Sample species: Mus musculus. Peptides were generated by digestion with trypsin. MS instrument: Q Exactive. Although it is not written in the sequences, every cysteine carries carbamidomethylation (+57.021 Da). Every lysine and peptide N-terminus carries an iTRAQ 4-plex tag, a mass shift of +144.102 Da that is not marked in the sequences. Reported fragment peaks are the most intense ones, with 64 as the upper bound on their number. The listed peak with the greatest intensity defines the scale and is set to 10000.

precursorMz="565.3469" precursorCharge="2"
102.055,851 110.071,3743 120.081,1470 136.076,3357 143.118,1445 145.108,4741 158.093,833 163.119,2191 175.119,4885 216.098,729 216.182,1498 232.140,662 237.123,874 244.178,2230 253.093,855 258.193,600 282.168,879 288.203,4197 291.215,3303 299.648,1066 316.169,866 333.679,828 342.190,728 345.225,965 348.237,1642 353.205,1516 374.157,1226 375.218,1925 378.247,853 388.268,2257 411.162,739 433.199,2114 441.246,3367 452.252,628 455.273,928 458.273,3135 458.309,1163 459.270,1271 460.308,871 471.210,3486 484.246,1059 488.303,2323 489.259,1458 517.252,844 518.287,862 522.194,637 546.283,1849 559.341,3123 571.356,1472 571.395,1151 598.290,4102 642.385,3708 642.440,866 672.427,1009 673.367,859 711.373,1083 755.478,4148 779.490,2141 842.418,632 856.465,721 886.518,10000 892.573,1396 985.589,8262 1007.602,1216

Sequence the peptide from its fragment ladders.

For the precursor at m/z 565.3469 in charge state 2+, the neutral mass is 1128.679 Da.

For the y series, read from the C-terminus and start from water plus a proton (19.018):
y1 175.119: +156.101 = R
y 458.273: +283.154 = a stretch of undetermined residues
y 571.356: +113.083 = L/I
y 755.478: +184.122 = a gap, perhaps A + L/I
y 886.518: +131.040 = M
How far from the last y ion to MH+? 243.17 = V with the terminal +144.10

For the b series, read from the N-terminus and start from a proton (1.007):
b1 244.178: +243.171 = V with the terminal +144.10
b2 375.218: +131.040 = M
b3 488.303: +113.085 = L/I
b4 559.341: +71.038 = A
b5 672.427: +113.086 = L/I

Combined: VMLAL[283.154]R. These steps give only the mass of each gap. Any L could be I.

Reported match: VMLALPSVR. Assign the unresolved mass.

283.154 = PSV (calculated 283.153)
The peptide's calculated mass is 1128.681 Da.

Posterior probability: 99%
Assignments:
y8 886.518
y1 175.119
whole tag 145.108
y7 755.478
y4-NH3 441.246
y4 458.273
b4 559.341
b3 488.303
b1 244.178
b2 375.218
a1 216.182
y5 571.356
b5 672.427
a3 460.308
int. MLA 316.169
y7 2+ 378.247
y1-NH3 158.093